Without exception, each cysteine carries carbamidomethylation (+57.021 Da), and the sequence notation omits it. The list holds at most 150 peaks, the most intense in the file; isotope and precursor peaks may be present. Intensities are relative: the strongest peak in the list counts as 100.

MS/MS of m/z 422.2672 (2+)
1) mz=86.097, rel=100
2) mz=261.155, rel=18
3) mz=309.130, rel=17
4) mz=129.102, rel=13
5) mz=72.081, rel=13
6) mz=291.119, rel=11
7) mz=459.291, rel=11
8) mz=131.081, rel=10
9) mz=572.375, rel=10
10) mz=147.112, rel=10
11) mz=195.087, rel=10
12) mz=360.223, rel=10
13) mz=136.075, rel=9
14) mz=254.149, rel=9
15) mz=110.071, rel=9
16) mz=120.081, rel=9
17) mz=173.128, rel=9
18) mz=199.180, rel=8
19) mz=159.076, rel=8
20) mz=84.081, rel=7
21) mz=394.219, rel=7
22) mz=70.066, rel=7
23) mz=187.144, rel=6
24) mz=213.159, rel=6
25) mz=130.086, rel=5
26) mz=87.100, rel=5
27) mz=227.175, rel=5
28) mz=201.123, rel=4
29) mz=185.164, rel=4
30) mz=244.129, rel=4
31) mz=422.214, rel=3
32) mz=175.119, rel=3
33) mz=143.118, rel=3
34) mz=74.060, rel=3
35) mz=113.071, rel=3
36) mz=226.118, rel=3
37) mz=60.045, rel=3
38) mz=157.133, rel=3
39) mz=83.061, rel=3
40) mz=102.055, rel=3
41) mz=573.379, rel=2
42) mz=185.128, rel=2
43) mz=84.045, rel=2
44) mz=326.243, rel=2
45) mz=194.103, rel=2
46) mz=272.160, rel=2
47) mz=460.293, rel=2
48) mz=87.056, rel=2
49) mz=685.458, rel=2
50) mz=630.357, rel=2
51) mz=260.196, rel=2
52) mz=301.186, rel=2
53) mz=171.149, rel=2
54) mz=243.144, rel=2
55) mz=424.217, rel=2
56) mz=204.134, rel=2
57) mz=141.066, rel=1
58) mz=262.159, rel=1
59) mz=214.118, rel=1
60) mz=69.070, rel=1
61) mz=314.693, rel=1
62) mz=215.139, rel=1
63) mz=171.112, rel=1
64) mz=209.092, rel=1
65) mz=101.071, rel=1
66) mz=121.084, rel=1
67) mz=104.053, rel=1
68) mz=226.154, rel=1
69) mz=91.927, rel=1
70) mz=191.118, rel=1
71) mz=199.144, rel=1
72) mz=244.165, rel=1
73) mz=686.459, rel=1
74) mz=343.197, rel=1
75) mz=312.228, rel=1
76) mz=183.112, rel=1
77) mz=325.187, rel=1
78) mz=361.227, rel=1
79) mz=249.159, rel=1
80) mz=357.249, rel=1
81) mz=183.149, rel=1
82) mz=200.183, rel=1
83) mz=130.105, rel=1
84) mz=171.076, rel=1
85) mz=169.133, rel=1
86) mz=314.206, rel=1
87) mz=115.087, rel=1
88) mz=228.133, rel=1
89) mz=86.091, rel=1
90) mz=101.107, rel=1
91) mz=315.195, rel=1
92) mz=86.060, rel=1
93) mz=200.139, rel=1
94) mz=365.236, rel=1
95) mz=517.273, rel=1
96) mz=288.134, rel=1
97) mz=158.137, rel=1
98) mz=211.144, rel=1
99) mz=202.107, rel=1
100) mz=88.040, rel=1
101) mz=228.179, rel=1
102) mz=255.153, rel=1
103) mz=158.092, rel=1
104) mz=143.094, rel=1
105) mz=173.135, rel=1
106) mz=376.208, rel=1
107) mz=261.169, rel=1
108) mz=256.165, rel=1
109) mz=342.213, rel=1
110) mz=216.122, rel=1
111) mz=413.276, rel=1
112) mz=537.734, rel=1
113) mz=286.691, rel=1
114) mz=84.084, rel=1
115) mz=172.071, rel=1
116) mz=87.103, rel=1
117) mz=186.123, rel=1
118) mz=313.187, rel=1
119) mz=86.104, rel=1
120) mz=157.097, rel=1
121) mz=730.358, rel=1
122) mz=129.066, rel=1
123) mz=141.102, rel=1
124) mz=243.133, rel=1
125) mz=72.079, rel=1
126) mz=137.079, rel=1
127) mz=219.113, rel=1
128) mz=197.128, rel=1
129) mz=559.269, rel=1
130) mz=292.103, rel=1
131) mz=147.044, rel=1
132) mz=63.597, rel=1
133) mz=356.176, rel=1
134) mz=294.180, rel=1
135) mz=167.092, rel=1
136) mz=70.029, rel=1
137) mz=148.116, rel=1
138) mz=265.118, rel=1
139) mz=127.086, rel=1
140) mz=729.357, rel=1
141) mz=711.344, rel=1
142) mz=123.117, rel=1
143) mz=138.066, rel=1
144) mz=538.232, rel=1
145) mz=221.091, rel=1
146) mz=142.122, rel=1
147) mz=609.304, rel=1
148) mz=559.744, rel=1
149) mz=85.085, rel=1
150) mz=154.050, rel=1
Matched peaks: y1 +K 147.112, y2 +N 261.155, y3 +V 360.223, y4 +V 459.291, y5 +I 572.375, y5++ 286.691, y6 +I 685.458, b2 +AS 159.076, b3 +I 272.160, y1-H2O 129.102, y1-NH3 130.086, y2-H2O 243.144, y2-NH3 244.129, y3-H2O 342.213, y3-NH3 343.197, b2-H2O 141.066, b3-H2O 254.149, a2 131.081, a3 244.165, int VV-CO 171.149, int SI-CO 173.128, int SI-H2O 183.112, int IV-CO 185.164, int VN-CO 186.123, int VV 199.144, int II-CO 199.180, int SI 201.123, int IV 213.159, int VN 214.118, int II 227.175, int IVV 312.228, int VVN 313.187, int SII 314.206, int IIV 326.243, int SIIV 413.276, Imm-S 60.045, Imm-V 72.081, Imm-K-NH3 84.081, Imm-L/I 86.097, Imm-N 87.056, Imm-K 101.107, Imm-K-NH3 13C 85.085, Imm-L/I 13C 87.100, y1-H2O 13C 130.105, y1 13C 148.116, int II-CO 13C 200.183, int II 13C 228.179, b3-H2O 13C 255.153, y2 13C 262.159, y3 13C 361.227, y4 13C 460.293, y5 13C 573.379, y6 13C 686.459
Sequences that fit:
* ASIIVVNK, probability 0.99
Error: -3.2 ppm
Intensity explained: 64%
Cleavages seen: 6 of 7
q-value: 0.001
Measured neutral mass: 842.520 Da
Residues whose order the peaks leave open: A1-S2

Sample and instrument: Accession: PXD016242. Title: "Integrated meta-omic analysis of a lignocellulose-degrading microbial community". The sample: organism: SEM1b microbial consortium (Ruminiclostridium thermocellum, Coprothermobacter proteolyticus, Methanothermobacter thermautotrophicus and others); material: cells from culture; medium: spruce cellulose medium; time: 18 h. Peptides were produced with trypsin as the protease. The fragmentation method was HCD, and the measurements were made on Q Exactive.